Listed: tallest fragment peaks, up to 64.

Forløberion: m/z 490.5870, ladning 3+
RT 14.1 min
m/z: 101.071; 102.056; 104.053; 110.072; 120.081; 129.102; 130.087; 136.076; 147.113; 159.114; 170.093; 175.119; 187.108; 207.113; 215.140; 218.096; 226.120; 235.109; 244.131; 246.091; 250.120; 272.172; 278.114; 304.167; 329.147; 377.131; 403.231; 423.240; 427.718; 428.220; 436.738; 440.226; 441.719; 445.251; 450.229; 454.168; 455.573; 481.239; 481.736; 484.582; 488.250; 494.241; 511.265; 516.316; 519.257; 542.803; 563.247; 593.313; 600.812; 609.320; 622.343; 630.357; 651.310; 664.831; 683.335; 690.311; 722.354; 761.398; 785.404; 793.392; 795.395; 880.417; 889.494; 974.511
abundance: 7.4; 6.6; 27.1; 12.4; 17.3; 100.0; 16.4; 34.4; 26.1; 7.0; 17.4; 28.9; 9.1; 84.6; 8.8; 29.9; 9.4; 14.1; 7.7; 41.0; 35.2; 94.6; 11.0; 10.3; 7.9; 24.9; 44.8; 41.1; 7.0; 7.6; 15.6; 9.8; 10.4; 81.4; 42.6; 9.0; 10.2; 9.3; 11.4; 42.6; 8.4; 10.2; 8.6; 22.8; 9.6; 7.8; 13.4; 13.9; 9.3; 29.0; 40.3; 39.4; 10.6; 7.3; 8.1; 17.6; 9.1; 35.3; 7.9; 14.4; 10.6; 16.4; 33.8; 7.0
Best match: SFDKSKM[+15.9949]NIVER (prob. 99%)
Modifications: oxidation on M7 | Calculated mass: 1468.7344 Da | Explained intensity: 27% | Cleavages seen: 6 of 11 | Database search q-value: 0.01 | Protein's organism: Methanococcus maripaludis | Stretches of unproven order: S1-F2, D3-M7
Fragment matches: {"imm(E)": 102.06, "imm(M)": 104.05, "imm(F)": 120.08, "y1": 175.12, "a2": 207.11, "b2": 235.11, "y2": 304.17, "y3": 403.23, "prec-H2O+++": 484.58, "y8-NH3++": 488.25, "y4": 516.32, "y10-H2O++": 609.32, "y5": 630.36, "y8-H2O": 974.51}

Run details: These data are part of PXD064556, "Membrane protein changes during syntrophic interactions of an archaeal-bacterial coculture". The study's record names Nitratidesulfovibrio vulgaris str. Hildenborough and Methanococcus maripaludis S2. Experimental condition: treatment: monoculture; material: whole cells; medium: CCMA medium, anaerobic, 37 °C; time: stationary phase. Protease for the digest: trypsin. Instrument: Orbitrap Exploris 480, HCD.